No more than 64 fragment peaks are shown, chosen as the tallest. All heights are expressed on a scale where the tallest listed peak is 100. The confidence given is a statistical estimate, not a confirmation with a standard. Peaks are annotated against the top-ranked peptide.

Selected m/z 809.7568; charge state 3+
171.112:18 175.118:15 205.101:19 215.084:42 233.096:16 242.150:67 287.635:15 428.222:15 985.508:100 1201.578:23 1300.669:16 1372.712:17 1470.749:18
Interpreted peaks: y1+ +R at 175.12, y8+ at 985.51, y10+ +TD at 1201.58, y11+ +V at 1300.67, y13+ +VA at 1470.75, b2+ +MT at 233.10, b2-H2O+ at 215.08, a2+ at 205.10, internal GI at 171.11, internal IQ at 242.15
Suggested sequence: MTEAGIIQIVAVTDPMQLGFHR
Probability: 0.90
Other possibilities: none found
Mass error: +1.5 ppm | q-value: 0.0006 | Protein: Lrp/AsnC family transcriptional regulator (NMQ05_15815, A0ACD4B518) | Location: 50-71 | Order taken from the database: M1-T2, E3-I9, V10-A11, T13-D14, P15-H21

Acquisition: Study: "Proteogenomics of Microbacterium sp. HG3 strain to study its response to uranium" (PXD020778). Biological source: Microbacterium sp. The sample: strain: HG3. Digestion protease: trypsin. Measurements were performed with Q Exactive HF as the instrument.